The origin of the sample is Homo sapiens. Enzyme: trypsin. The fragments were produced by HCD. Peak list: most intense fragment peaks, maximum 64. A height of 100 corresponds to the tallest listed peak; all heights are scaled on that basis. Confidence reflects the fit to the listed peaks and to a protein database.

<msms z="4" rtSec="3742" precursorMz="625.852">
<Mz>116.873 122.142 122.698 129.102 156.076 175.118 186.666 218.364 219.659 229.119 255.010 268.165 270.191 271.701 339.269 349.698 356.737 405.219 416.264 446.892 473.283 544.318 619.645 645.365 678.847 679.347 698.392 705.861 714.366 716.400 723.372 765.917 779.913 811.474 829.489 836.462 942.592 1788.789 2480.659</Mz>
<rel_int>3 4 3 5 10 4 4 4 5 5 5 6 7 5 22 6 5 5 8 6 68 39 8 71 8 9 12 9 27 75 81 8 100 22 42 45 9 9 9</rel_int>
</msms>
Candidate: LRKLDEQQEFSAIILATAGLQR
Probability correct: 90%
Modifications: none; Formula: C110H186N32O34; Calculated mass: 2499.3809 Da; Share of listed intensity explained: 81%; From protein: Porphobilinogen deaminase (HMBS, P08397); Taxon: Homo sapiens; Observed mass: 2499.379 Da; Order not fixed by the main ion series: L1-R2, K3-A12, L20-Q21
Annotated peaks: 175.118 y1, 229.119 int(LD), 270.191 b2, 349.698 y7-H2O 2+, 416.264 y3, 473.283 y4, 544.318 y5, 645.365 y6, 678.847 b11-H2O 2+, 679.347 b11-NH3 2+, 698.392 y7-H2O, 714.366 b12-H2O 2+, 716.400 y7, 723.372 b12 2+, 779.913 b13 2+, 811.474 y8-H2O, 829.489 y8, 836.462 b14 2+